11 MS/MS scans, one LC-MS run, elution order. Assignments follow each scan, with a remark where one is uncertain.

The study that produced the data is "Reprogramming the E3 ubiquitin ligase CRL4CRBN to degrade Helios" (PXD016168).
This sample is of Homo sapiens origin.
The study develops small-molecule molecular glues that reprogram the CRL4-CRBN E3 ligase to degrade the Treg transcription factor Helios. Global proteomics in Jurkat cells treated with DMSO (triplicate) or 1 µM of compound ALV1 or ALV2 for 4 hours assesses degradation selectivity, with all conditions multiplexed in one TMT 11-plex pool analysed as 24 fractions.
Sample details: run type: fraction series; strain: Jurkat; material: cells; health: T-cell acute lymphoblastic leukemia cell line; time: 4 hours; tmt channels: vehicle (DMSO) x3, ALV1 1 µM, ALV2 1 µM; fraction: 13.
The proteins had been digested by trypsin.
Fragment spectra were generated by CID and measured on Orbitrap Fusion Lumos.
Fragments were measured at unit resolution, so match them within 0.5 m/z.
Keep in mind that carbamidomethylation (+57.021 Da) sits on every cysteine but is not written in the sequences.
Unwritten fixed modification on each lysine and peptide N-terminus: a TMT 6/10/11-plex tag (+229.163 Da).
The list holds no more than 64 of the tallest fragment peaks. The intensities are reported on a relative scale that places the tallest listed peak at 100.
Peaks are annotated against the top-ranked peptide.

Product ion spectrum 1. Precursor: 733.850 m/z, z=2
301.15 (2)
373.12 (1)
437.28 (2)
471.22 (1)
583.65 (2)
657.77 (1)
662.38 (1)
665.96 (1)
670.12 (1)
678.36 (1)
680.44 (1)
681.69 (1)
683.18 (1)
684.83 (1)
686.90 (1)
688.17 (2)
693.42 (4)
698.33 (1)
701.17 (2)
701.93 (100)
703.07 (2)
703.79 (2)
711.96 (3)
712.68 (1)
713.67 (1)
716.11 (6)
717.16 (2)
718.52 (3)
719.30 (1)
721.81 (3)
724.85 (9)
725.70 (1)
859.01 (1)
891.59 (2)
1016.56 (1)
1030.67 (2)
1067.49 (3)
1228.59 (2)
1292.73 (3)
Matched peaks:
* 1067.49 = y9
* 1292.73 = b10
* 724.85 = p-H2O^2+
Top hit: AVANMQGEM[+15.9949]DR - 90%
Share of listed intensity explained: 8%
Taxon: Homo sapiens
Precursor neutral mass: 1465.685 Da

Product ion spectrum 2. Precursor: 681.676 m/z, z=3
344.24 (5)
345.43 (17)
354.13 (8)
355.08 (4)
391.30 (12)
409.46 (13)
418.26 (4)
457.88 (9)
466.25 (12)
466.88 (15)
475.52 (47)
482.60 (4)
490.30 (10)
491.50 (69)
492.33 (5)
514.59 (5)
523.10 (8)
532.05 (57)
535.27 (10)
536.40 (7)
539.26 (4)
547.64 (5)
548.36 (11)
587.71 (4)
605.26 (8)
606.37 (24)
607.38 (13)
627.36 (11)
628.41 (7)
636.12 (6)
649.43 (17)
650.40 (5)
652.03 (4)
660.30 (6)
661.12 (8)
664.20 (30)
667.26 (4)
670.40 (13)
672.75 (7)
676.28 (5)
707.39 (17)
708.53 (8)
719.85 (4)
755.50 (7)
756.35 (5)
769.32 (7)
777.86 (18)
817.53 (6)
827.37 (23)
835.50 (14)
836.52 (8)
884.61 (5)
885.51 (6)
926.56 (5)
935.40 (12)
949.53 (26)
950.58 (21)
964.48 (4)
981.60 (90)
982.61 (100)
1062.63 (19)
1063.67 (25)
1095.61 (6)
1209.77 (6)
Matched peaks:
* 391.30 = y3 +SER
* 490.30 = y4 +V
* 627.36 = y5 +H
* 755.50 = y6 +Q
* 884.61 = y7 +E
* 981.60 = y8 +P
* 491.50 = y8^2+
* 605.26 = y10^2+ +NL
* 535.27 = b3 +SSM
* 606.37 = b4 +A
* 707.39 = b5 +T
* 835.50 = b6 +Q
* 949.53 = b7 +N
* 475.52 = b7^2+
* 1062.63 = b8 +L
* 532.05 = b8^2+
* 777.86 = b12^2+
* 827.37 = b13^2+ +V
* 935.40 = b15^2+ +SE
* 964.48 = y8-NH3
* 817.53 = b6-H2O
* 708.53 = b5 13C
* 836.52 = b6 13C
Top hit: SSMATQNLPEQHVSER - 99%
Share of listed intensity explained: 53%
Taxon: Homo sapiens
Precursor neutral mass: 2042.006 Da

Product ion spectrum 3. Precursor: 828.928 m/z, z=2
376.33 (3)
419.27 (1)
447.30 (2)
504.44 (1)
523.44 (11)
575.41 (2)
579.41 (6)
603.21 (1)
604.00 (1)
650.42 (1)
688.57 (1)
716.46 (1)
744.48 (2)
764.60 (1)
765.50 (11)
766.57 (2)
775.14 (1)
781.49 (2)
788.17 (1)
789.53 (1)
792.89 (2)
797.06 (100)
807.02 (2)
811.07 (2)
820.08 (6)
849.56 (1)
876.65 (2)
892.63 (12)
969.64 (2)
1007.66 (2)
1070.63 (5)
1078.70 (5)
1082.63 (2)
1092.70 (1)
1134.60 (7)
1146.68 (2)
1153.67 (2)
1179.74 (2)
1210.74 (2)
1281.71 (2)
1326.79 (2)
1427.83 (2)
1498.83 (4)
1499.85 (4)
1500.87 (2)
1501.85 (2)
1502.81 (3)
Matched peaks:
* 376.33 = y1 +K
* 523.44 = y2 +F
* 1210.74 = y9
* 447.30 = b2 +GC
* 744.48 = b5 +PTV
* 1134.60 = b9
* 1281.71 = b10 +F
* 419.27 = a2
* 820.08 = p-H2O^2+
Top hit: GCPTVM[+15.9949]AGDFK - 90%
Share of listed intensity explained: 16%
Taxon: Homo sapiens
Precursor neutral mass: 1655.841 Da

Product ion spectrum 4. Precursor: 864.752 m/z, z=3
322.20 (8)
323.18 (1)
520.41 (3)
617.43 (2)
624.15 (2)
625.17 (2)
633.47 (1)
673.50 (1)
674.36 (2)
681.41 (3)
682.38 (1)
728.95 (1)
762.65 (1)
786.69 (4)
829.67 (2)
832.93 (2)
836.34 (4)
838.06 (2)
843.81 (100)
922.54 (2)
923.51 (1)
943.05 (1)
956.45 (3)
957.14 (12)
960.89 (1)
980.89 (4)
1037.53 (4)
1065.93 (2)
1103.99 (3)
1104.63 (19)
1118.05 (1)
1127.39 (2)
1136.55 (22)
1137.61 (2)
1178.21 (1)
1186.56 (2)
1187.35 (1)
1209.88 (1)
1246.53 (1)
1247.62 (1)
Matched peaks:
* 322.20 = y2 +FR
* 681.41 = y5 +PM[+15.9949]D
* 843.81 = b13^2+
* 956.45 = b15^2+ +PE
* 682.38 = y5 13C
Top hit: EGQEATCSRPQIVPEPM[+15.9949]DFR - 90%
Share of listed intensity explained: 51%
Taxon: Homo sapiens
Precursor neutral mass: 2591.234 Da

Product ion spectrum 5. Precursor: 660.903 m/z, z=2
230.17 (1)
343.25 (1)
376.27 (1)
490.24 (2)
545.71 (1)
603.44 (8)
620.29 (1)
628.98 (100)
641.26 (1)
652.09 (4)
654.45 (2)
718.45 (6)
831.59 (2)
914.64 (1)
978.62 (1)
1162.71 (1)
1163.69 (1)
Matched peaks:
* 376.27 = y1 +K
* 343.25 = b1 +L
* 652.09 = p-H2O^2+
Top hit: LM[+15.9949]LDLNK - 90%
Share of listed intensity explained: 5%
Taxon: Homo sapiens
Precursor neutral mass: 1319.791 Da

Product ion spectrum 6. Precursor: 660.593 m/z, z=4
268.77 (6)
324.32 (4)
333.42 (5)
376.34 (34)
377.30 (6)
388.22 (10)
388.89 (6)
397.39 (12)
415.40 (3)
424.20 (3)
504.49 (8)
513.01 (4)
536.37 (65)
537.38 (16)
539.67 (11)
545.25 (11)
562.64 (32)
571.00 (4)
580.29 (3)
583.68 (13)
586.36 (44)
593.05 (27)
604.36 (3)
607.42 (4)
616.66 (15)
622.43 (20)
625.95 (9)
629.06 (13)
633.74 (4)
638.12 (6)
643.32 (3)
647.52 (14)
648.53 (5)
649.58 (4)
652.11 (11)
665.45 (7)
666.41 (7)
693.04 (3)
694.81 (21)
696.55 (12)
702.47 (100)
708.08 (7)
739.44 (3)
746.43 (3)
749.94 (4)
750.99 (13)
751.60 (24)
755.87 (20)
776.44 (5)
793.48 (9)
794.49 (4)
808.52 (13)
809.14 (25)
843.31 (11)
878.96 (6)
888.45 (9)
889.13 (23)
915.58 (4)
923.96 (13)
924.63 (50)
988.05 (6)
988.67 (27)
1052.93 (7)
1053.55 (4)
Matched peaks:
* 376.34 = y1 +K
* 536.37 = y2 +C
* 268.77 = y2^2+
* 665.45 = y3 +E
* 793.48 = y4 +Q
* 397.39 = y4^2+
* 638.12 = b9^2+
* 694.81 = b10^2+ +L
* 750.99 = b11^2+ +L
* 808.52 = b12^2+ +D
* 539.67 = b12^3+
* 888.45 = b13^2+ +C
* 923.96 = b14^2+ +A
* 616.66 = b14^3+
* 988.05 = b15^2+ +Q
* 702.47 = b16^3+ +E
* 629.06 = b9-H2O^2+
* 377.30 = y1 13C
* 537.38 = y2 13C
* 794.49 = y4 13C
Top hit: GVHIVSEHWLLDCAQECK - 99%
Share of listed intensity explained: 43%
Taxon: Homo sapiens
Precursor neutral mass: 2638.343 Da

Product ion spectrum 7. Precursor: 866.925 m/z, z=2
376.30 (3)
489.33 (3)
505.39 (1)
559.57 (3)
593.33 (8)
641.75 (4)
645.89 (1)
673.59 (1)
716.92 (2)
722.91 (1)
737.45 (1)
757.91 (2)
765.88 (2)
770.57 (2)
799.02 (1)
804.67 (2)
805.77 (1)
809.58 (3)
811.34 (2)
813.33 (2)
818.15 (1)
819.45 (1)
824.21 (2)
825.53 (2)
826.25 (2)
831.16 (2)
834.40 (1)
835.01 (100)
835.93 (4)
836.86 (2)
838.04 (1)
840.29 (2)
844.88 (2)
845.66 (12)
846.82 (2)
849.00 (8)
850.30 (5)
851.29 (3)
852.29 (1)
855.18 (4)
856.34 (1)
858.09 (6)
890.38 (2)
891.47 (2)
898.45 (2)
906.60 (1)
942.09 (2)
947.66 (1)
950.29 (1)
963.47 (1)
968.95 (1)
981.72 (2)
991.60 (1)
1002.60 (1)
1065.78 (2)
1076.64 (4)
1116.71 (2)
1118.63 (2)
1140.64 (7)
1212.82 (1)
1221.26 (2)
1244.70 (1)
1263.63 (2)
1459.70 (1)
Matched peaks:
* 1140.64 = y9
* 593.33 = b3 +TFD
* 809.58 = y6-H2O
* 858.09 = p-H2O^2+
Top hit: TFDLEAM[+15.9949]FEQTR - 75%
Precursor neutral mass: 1731.835 Da

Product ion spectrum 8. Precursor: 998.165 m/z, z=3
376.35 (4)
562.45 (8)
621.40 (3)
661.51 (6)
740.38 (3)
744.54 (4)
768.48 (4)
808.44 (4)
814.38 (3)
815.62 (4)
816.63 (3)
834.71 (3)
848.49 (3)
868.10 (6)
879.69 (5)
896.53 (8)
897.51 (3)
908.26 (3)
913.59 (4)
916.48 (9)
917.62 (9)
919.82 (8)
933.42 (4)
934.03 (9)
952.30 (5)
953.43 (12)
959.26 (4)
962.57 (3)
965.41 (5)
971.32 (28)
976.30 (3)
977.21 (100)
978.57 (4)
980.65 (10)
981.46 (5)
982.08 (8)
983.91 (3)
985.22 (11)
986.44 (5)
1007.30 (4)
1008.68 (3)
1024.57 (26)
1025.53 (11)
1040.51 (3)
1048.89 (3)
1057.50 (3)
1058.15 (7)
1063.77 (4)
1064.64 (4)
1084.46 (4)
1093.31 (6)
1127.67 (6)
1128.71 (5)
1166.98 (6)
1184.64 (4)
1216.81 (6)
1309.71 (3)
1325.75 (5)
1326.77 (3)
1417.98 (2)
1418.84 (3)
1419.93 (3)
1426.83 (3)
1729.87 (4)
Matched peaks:
* 376.35 = y1 +K
* 562.45 = y2 +W
* 661.51 = y3 +V
* 808.44 = y4 +M[+15.9949]
* 879.69 = y5 +A
* 980.65 = y6 +T
* 1127.67 = y7 +F
* 834.71 = y13^2+
* 908.26 = y14^2+ +F
* 985.22 = y16^2+ +PG
* 621.40 = b3 +NYN
* 768.48 = b4 +F
* 896.53 = b5 +Q
* 1024.57 = b6 +Q
* 1325.75 = b9 +PGF
* 1426.83 = b10 +T
* 1057.50 = b17^2+
* 1093.31 = b18^2+ +A
* 962.57 = y6-H2O
* 897.51 = b5 13C
* 981.46 = y6 13C
* 1025.53 = b6 13C
* 1128.71 = y7 13C
* 1326.77 = b9 13C
Top hit: NYNFQQPGFTSGTGHFTAM[+15.9949]VWK - 99%
Share of listed intensity explained: 32%
Taxon: Homo sapiens
Precursor neutral mass: 2991.473 Da

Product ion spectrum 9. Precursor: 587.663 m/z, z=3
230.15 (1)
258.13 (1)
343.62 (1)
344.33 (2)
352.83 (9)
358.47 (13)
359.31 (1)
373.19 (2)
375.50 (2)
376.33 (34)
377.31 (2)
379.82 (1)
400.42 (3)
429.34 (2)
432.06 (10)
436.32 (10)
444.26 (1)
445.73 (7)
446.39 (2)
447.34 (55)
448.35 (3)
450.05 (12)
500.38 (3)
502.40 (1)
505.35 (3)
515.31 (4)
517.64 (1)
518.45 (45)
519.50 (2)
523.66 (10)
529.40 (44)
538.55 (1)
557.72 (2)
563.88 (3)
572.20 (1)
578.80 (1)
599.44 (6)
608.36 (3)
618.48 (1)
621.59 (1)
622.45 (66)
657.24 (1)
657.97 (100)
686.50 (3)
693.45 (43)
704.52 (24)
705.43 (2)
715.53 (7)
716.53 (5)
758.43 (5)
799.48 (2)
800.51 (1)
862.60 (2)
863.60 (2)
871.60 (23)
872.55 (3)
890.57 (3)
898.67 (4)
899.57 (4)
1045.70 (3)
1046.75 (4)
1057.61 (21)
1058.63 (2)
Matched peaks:
* 376.33 = y1 +K
* 447.34 = y2 +A
* 518.45 = y3 +A
* 704.52 = y4 +W
* 352.83 = y4^2+
* 890.57 = y5 +W
* 445.73 = y5^2+
* 758.43 = b5
* 871.60 = b6 +L
* 436.32 = b6^2+
* 1057.61 = b7 +W
* 529.40 = b7^2+
* 622.45 = b8^2+ +W
* 657.97 = b9^2+ +A
* 693.45 = b10^2+ +A
* 358.47 = y1-H2O
* 429.34 = y2-H2O
* 500.38 = y3-H2O
* 686.50 = y4-H2O
* 377.31 = y1 13C
* 448.35 = y2 13C
* 519.50 = y3 13C
* 705.43 = y4 13C
* 872.55 = b6 13C
* 1058.63 = b7 13C
Top hit: EAEAQLWWAAK - 99%
Share of listed intensity explained: 82%
Taxon: Homo sapiens
Precursor neutral mass: 1759.967 Da

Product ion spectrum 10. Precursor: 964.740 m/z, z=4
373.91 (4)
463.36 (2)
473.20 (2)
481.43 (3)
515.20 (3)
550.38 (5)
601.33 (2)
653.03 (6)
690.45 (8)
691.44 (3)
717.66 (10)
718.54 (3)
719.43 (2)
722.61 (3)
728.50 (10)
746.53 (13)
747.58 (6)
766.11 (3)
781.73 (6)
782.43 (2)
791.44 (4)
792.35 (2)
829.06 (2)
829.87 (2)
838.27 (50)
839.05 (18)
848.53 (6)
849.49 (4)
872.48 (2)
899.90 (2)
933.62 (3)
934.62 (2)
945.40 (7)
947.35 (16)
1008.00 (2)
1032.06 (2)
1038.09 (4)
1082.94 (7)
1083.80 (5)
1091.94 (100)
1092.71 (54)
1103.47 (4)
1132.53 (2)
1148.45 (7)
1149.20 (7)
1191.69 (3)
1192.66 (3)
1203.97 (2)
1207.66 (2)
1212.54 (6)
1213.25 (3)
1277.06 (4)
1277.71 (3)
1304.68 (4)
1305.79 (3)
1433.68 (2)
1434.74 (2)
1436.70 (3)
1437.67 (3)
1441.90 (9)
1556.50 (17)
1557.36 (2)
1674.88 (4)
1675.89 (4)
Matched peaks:
* 463.36 = y2 +SK
* 550.38 = y3 +S
* 746.53 = y5 +PV
* 373.91 = y5^2+
* 1091.94 = y18^2+
* 1148.45 = y19^2+ +I
* 1212.54 = y20^2+ +Q
* 1277.06 = y21^2+ +E
* 690.45 = b4
* 791.44 = b5 +T
* 848.53 = b6 +G
* 1191.69 = b9 +IDD
* 1304.68 = b10 +L
* 1433.68 = b11 +E
* 717.66 = b11^2+
* 1674.88 = b13 +QI
* 838.27 = b13^2+
* 933.62 = a7
* 728.50 = y5-H2O or y18^3+
* 691.44 = b4 13C
* 747.58 = y5 13C
* 792.35 = b5 13C
* 1192.66 = b9 13C
* 1305.79 = b10 13C
* 1675.89 = b13 13C
Top hit: NCSVTGIDDLEQIPADTTDINHLETQPVSSK - 90%
Share of listed intensity explained: 54%
Taxon: Homo sapiens
Precursor neutral mass: 3854.931 Da

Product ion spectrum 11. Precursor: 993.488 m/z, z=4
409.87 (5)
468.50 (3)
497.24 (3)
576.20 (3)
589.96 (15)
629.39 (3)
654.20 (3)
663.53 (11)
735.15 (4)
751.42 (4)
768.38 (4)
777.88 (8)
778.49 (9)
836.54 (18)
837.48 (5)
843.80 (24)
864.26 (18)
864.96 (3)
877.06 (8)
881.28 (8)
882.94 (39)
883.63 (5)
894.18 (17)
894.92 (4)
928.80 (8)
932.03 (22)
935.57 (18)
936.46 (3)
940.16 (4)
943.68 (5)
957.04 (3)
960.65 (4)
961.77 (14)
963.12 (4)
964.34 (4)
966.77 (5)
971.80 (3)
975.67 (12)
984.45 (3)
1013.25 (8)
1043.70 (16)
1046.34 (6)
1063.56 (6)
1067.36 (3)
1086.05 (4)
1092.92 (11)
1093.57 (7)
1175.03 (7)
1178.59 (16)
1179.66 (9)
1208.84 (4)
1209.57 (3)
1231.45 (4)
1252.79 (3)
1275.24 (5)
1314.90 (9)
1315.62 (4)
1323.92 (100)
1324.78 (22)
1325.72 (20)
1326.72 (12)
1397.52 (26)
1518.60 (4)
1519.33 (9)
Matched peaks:
* 629.39 = y10^2+
* 864.26 = y15^2+
* 928.80 = y16^2+ +E
* 1043.70 = y18^2+ +TE
* 1092.92 = y19^2+ +V
* 1275.24 = y22^2+ +SNY
* 1323.92 = y23^2+ +P
* 882.94 = y23^3+
* 1397.52 = y24^2+ +F
* 932.03 = y24^3+
* 836.54 = b6
* 935.57 = b7 +V
* 1178.59 = b9 +GW
* 589.96 = b9^2+
* 663.53 = b10^2+ +F
* 894.18 = b14^2+
* 1252.79 = b21^2+
* 1314.90 = y23-H2O^2+
* 975.67 = b8-NH3
* 837.48 = b6 13C
* 936.46 = b7 13C
* 1179.66 = b9 13C
Top hit: GSYNGQVGWFPSNYVTEEGDSPLGDHVGSLSEK - 90%
Share of listed intensity explained: 59%
Taxon: Homo sapiens
Precursor neutral mass: 3969.923 Da